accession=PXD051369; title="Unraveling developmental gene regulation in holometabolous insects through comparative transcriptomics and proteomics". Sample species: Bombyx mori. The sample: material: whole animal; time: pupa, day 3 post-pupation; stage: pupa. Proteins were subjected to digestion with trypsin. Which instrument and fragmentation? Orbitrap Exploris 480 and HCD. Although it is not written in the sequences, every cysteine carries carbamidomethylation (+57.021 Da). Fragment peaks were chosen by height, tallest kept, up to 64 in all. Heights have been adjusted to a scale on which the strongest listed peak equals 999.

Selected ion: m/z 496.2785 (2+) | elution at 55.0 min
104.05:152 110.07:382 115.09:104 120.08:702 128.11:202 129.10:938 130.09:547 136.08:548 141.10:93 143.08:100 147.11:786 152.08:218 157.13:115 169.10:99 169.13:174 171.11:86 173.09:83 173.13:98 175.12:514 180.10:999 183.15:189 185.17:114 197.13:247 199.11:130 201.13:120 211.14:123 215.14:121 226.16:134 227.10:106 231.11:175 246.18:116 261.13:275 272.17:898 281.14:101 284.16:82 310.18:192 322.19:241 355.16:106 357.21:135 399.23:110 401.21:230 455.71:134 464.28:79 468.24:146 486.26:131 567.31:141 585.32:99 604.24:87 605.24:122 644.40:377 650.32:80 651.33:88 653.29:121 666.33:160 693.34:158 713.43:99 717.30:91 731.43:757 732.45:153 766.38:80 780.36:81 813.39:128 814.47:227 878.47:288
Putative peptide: IM[+15.9949]SPTSLVK
Conf.: 0.99
PTMs: oxidation on M2
Theoretical neutral mass: 990.5420 Da
Intensity explained: 36%
Assigned peaks:
* 129.10 = y1-H2O
* 147.11 = y1
* 731.43 = y7
* 130.09 = y1-NH3
* 644.40 = y6
* 878.47 = y8
* 261.13 = b2
* 197.13 = b2-CH4SO
* 814.47 = y8-CH4SO
* 104.05 = imm. M
* 357.21 = y7-H2O++
* 215.14 = y4-NH3++
* 246.18 = y2
* 399.23 = internal PTSL
* 284.16 = b3-CH4SO
* 464.28 = parent-CH4SO++